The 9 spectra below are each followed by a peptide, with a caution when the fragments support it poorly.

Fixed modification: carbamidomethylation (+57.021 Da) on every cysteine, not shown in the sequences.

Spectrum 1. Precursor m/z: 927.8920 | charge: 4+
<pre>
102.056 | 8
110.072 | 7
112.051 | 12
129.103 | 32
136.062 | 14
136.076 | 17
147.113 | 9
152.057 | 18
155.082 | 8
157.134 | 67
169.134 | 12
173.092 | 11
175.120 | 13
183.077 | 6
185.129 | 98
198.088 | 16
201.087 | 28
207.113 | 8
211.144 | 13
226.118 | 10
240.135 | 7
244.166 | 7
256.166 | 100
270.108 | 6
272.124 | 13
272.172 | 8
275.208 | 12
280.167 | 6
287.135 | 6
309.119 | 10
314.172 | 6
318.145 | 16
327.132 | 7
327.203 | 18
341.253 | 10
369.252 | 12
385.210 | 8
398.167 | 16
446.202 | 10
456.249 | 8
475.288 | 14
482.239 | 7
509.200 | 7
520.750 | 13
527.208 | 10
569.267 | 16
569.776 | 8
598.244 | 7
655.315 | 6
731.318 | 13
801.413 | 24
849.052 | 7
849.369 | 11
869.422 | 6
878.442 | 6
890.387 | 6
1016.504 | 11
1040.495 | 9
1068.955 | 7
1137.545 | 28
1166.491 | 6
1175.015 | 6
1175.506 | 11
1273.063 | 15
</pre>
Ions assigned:
147.11  y(1)
275.21  y(2)
475.29  y(4)
801.41  y(7)
1016.50  y(10)
1068.96  y(20)(2+)
185.13  b(2)
256.17  b(3)
369.25  b(4)
129.10  y(1)-H2O
1273.06  y(24)-H3PO4(2+)
1175.02  b(22)-H3PO4(2+)
157.13  a(2)
341.25  a(4)
173.09  internal-AE-CO
183.08  internal-AE-H2O
201.09  internal-AE
226.12  internal-QP
272.12  internal-AEA
314.17  internal-LAE
327.13  internal-PND
385.21  internal-ALAE
398.17  internal-APND
527.21  internal-PNDAE
102.06  immonium E
110.07  immonium H
Candidates:
1. ALALAEAES(ph)QPVT(ph)ESEAAHDEHEDSGAPNDAEKK with an M+2 precursor (confidence 0.70)
2. ALALAEAES(ph)QPVTES(ph)EAAHDEHEDSGAPNDAEKK with an M+2 precursor (confidence 0.15)
Positional isomers that this scan does not fully resolve.

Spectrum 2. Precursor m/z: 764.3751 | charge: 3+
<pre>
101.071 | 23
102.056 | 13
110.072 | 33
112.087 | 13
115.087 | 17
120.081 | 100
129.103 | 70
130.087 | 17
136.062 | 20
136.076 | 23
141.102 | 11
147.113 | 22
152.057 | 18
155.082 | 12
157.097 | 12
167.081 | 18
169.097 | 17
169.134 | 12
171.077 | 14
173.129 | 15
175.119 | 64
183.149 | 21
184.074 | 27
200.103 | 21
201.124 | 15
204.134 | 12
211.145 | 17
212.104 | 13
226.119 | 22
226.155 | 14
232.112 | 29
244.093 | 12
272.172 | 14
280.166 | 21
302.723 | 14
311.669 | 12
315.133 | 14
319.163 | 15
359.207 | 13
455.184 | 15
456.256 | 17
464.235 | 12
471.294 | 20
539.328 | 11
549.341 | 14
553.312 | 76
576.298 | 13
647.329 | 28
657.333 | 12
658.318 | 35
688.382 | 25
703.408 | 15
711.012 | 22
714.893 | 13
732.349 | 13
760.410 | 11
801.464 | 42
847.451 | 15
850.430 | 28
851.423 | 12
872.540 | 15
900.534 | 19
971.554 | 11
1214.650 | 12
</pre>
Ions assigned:
175.12  y(1)
359.21  y(3)
456.26  y(4)
553.31  y(5)
688.38  b(6)
801.46  b(7)
900.53  b(8)
971.55  b(9)
1214.65  b(11)
311.67  y(6)-H3PO4(2+)
850.43  y(8)-H3PO4
872.54  a(8)
315.13  internal-AQD
101.07  immonium Q
112.09  immonium R-NH3
120.08  immonium F
Candidates:
1. RPSSFILVAQDQPMS(ph)PPPSR with an M+1 precursor (confidence 0.99)
Chemical formula: C97H157N28O32PS
Backbone bonds with an ion: 9 of 19
Order taken from the database: R1-I6, Q10-D11, Q12-S15, P18-S19

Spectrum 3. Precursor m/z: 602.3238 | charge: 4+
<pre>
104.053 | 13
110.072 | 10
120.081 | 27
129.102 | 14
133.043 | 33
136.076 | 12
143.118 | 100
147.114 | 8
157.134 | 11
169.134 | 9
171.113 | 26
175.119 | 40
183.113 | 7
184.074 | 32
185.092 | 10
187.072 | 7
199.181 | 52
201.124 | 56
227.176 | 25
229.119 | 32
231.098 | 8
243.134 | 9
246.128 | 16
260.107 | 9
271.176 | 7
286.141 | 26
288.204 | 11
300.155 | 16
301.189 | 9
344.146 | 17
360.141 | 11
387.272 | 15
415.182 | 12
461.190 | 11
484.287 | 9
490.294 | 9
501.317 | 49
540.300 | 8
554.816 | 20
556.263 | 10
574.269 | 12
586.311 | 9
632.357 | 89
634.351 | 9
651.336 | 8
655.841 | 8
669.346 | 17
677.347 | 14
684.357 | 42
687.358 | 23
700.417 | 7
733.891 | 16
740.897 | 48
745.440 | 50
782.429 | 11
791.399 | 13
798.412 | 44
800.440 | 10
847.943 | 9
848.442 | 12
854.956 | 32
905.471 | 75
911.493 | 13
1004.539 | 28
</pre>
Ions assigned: no ion series assigned
Candidates: unidentified

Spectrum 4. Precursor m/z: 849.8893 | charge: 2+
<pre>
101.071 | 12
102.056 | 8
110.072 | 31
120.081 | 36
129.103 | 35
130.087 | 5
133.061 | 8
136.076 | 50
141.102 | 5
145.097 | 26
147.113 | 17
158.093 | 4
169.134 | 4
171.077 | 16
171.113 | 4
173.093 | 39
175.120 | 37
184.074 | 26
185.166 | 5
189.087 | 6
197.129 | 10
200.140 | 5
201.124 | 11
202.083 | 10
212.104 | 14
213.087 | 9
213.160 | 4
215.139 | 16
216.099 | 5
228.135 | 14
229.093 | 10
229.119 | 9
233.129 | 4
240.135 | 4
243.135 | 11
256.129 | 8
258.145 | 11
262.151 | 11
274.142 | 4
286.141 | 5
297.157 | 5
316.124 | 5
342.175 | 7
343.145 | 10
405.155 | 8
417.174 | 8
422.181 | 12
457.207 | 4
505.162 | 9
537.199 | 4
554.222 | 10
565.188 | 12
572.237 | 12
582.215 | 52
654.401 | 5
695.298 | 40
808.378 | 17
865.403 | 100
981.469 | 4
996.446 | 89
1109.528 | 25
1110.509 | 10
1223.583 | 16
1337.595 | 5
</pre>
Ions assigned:
175.12  y(1)
262.15  y(2)
422.18  y(3)
582.22  y(4)
695.30  y(5)
808.38  y(6)
865.40  y(7)
996.45  y(8)
1109.53  y(9)
1223.58  y(10)
1337.60  y(11)
173.09  b(2)
274.14  b(3)
158.09  y(1)-NH3
405.16  y(3)-NH3
565.19  y(4)-NH3
256.13  b(3)-H2O
457.21  b(5)-H2O
572.24  b(6)-NH3
145.10  a(2)
171.08  internal-TS-H2O
171.11  internal-GL
184.07  internal-SN-H2O
189.09  internal-TS
200.14  internal-NL-CO
202.08  internal-SN
228.14  internal-NL
229.09  internal-NN
316.12  internal-SNN
342.18  internal-NNL
417.17  internal-TSNN
Candidates:
1. TATSNNLMGLICCSR with an M+1 precursor (confidence 0.99)
Chemical formula: C66H116N22O24S3
Backbone bonds with an ion: 13 of 14
Order taken from the database: T1-A2

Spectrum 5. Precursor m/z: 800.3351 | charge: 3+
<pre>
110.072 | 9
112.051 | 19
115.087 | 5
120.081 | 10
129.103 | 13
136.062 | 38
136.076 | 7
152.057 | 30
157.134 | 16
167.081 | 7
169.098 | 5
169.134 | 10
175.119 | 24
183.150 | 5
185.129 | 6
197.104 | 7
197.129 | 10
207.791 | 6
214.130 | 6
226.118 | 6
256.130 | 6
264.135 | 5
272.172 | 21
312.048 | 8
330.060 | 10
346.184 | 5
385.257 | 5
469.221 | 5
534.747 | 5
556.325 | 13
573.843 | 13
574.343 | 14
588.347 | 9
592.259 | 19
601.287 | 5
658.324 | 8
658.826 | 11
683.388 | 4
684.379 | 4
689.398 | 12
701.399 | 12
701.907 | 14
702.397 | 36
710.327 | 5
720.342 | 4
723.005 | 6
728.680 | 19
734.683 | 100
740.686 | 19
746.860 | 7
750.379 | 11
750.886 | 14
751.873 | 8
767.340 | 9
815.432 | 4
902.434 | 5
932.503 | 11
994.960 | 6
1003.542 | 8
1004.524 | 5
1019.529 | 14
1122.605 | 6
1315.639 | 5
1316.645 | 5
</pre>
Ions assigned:
175.12  y(1)
346.18  y(4)
556.33  y(6)
815.43  y(9)
1019.53  y(11)
746.86  y(15)(2+)
214.13  b(2)
197.10  b(2)-NH3
469.22  b(5)-H3PO4
767.34  prec-H3PO4(3+)
120.08  immonium F
Candidates:
1. GRGES(ph)TAS(ph)SRDDGFSTAPIGGGR with an M+1 precursor (confidence 0.40)
2. GRGES(ph)T(ph)ASSRDDGFSTAPIGGGR with an M+1 precursor (confidence 0.25)
3. GRGEST(ph)AS(ph)SRDDGFSTAPIGGGR with an M+1 precursor (confidence 0.15)
Positional isomers that this scan does not fully resolve.

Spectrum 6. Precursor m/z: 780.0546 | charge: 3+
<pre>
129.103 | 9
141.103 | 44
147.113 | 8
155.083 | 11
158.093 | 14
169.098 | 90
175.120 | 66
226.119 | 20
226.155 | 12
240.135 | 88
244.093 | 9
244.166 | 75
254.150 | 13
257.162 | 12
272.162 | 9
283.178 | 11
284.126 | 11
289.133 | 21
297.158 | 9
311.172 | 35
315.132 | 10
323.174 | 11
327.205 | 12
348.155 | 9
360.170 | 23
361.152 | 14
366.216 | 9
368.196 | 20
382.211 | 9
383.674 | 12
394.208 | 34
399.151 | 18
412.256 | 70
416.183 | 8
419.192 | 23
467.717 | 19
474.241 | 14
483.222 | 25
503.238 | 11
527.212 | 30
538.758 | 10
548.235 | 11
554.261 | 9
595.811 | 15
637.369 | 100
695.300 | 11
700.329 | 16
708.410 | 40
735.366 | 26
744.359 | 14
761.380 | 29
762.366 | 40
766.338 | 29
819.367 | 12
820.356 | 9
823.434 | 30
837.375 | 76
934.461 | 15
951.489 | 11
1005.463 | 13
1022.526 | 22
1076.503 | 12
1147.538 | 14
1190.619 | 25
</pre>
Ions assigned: no ion series assigned
Candidates: none found

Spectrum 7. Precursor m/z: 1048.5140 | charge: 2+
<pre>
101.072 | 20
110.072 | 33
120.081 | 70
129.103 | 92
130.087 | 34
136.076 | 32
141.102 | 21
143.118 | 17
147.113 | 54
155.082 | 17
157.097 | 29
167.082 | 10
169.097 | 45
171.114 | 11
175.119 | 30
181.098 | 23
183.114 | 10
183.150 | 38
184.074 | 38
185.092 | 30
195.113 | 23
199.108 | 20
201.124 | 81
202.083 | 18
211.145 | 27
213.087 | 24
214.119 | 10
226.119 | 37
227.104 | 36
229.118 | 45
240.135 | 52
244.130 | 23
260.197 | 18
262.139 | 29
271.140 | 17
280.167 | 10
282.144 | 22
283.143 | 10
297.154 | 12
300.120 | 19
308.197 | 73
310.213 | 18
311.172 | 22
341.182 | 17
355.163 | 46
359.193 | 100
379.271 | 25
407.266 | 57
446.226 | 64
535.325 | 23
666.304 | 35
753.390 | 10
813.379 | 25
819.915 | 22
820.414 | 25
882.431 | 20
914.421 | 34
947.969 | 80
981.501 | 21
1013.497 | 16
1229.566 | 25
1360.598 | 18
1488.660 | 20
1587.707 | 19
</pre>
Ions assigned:
147.11  y(1)
262.14  y(2)
359.19  y(3)
446.23  y(4)
666.30  y(6)
813.38  y(7)
914.42  y(8)
1013.50  y(9)
1229.57  y(11)
1360.60  y(12)
1488.66  y(13)
1587.71  y(14)
947.97  y(17)(2+)
201.12  b(2)
129.10  y(1)-H2O
130.09  y(1)-NH3
244.13  y(2)-H2O
341.18  y(3)-H2O
183.11  b(2)-H2O
280.17  b(3)-H2O
282.14  internal-SPP
300.12  internal-SPD
308.20  internal-PPI
310.21  internal-PIV
407.27  internal-PPIV
535.33  internal-PPIVQ
101.07  immonium Q
120.08  immonium F
136.08  immonium Y
Candidates:
1. LSPPIVQMSEVTFGYSPDK with an M+1 precursor (confidence 0.90)
Chemical formula: C95H147N21O30S
Backbone bonds with an ion: 13 of 18
Order taken from the database: L1-S2, P3-I5, S9-E10, G14-Y15

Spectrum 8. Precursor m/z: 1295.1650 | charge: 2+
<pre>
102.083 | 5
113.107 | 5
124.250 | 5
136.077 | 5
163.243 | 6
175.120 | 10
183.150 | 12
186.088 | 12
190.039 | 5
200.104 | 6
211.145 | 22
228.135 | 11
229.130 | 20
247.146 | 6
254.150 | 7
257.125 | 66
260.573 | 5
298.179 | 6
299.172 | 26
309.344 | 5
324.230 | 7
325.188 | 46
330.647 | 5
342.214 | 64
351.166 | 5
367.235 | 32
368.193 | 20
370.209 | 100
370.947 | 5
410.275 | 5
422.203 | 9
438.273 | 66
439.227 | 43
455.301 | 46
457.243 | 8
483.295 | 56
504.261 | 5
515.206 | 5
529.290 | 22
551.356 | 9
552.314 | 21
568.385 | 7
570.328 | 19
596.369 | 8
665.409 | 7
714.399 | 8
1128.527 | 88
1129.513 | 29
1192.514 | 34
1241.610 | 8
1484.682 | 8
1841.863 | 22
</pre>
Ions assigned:
175.12  y(1)
529.29  y(4)
1192.51  y(10)
228.14  b(3)
299.17  b(4)
370.21  b(5)
483.30  b(6)
1128.53  y(10)-CH4SO
1241.61  y(11)-CH4SO
342.21  a(5)
455.30  a(6)
186.09  internal-GGA
200.10  internal-GAA
257.13  internal-GGAA
298.18  internal-LSP
504.26  internal-IFGW
714.40  internal-PIFGWL
Candidates:
1. LGGAAILSPIFGWLPSMM(ox)NSPAWR with an M+1 precursor (confidence 0.50)
2. LGGAAILSPIFGWLPSM(ox)MNSPAWR with an M+1 precursor (confidence 0.35)
Positional isomers that this scan does not fully resolve.

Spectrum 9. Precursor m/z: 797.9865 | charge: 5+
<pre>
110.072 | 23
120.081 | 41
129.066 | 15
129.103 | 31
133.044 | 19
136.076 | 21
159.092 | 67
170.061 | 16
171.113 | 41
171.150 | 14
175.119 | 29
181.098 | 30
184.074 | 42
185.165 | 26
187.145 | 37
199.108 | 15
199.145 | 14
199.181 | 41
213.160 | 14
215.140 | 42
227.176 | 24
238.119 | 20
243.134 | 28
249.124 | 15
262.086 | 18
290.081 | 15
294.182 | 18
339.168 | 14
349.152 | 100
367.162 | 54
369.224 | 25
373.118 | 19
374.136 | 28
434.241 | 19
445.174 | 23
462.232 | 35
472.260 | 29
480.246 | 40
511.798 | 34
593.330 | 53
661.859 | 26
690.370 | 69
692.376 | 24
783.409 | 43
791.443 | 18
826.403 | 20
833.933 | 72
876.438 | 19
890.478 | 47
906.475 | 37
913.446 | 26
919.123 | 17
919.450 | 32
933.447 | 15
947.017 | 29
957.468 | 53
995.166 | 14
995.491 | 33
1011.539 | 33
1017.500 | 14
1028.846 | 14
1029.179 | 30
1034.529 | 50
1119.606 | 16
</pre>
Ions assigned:
175.12  y(1)
369.22  y(3)
511.80  y(10)(2+)
593.33  y(11)(2+)
661.86  y(12)(2+)
690.37  y(13)(2+)
783.41  y(14)(2+)
833.93  y(15)(2+)
890.48  y(16)(2+)
947.02  y(17)(2+)
1011.54  y(18)(2+)
876.44  y(23)(3+)
919.12  y(24)(3+)
957.47  y(25)(3+)
995.17  y(26)(3+)
1028.85  y(27)(3+)
367.16  b(4)-H2O
480.25  b(5)-H2O
171.11  internal-VA
181.10  internal-PT-H2O
187.15  internal-TL-CO
199.11  internal-PT
199.18  internal-LI-CO
215.14  internal-TL
227.18  internal-LI
243.13  internal-IE
262.09  internal-CT
290.08  internal-EC
110.07  immonium H
133.04  immonium C(cam)
136.08  immonium Y
159.09  immonium W
919.45  y(24)(3+) 13C
1029.18  y(27)(3+) 13C
Candidates:
1. EGPTLIECTIDQDDCSKELITWGHYVAAANARPPR with an M+2 precursor (confidence 0.85)
Chemical formula: C171H267N49O57S2
Backbone bonds with an ion: 16 of 34
Order taken from the database: E1-C8, D13-K17, V26-R32

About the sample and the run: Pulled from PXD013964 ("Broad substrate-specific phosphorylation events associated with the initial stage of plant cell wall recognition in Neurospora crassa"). The sample under study is from Neurospora crassa. The proteins had been digested by trypsin. Instrument of acquisition: Q Exactive.